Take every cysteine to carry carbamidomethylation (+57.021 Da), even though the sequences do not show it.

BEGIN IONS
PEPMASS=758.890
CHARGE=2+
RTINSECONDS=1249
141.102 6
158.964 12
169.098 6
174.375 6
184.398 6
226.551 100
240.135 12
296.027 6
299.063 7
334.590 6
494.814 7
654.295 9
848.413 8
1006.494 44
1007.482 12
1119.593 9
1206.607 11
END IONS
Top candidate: APAASIGTAGSTSAAQR
Reliability: highly likely, 90%
Modifications: none
Elemental formula: C61H105N21O24
Calculated mass: 1515.7641 Da
Cleavages seen: 4 of 16
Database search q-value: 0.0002
Neutral mass: 1515.765 Da
Labelled peaks:
141.102 → a2
169.098 → b2
240.135 → b3
1006.494 → y11
1206.607 → y13

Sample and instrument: Species of origin: Fomitopsis pinicola. Proteins were digested with trypsin. Run on Orbitrap Exploris 480.